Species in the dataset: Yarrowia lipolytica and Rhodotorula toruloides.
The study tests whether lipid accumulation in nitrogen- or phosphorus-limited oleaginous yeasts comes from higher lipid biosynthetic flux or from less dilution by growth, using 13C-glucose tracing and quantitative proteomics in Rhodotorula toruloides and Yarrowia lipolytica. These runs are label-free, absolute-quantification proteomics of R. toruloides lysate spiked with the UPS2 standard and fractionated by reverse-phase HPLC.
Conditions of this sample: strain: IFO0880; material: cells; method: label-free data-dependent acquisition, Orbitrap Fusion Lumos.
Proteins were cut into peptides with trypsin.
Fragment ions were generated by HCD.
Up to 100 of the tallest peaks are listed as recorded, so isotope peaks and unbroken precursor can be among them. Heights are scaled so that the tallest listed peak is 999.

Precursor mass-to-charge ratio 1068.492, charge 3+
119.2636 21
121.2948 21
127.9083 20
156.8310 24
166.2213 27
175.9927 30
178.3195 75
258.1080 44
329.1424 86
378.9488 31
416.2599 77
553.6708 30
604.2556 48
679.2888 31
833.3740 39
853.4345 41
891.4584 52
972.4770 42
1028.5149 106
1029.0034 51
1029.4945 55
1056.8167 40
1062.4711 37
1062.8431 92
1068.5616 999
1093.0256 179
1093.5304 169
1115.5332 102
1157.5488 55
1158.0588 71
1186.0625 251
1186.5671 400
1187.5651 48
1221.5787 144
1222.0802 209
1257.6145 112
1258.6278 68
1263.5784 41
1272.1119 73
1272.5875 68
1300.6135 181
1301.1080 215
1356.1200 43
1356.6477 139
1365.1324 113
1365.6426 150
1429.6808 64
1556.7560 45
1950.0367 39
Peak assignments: b3-18 (258.1080) | b4-18 (329.1424) | y3 (416.2599) | b6 (604.2556) | b9 (833.3740) | y8 (891.4584) | y9 (1028.5149) | y20(2+) (1029.0034) | precursor-18(3+) (1062.4711) | y22(2+) (1093.0256) | y22(2+) iso1 (1093.5304) | y10 (1115.5332) | y23(2+) (1157.5488) | y23(2+) iso1 (1158.0588) | y24(2+) (1186.0625) | y11 (1186.5671) | y11 iso1 (1187.5651) | y25(2+) (1221.5787) | y25(2+) iso1 (1222.0802) | y12 (1257.6145) | y12 iso1 (1258.6278) | y26-17(2+) (1263.5784) | y26(2+) (1272.1119) | y27(2+) (1300.6135) | y27(2+) iso1 (1301.1080) | y28-18(2+) (1356.1200) | y28(2+) (1365.1324) | y28(2+) iso1 (1365.6426) | y15 (1556.7560)
Peptide call: STSAQEGTAGEGANAESVEAVAASHSSSVDQLR
Match confidence: 90%
Alternative assignments: none close
Mods: none; Backbone bonds with an ion: 15 of 32; Protein's organism: Rhodotorula toruloides; Precursor neutral mass: 3202.454 Da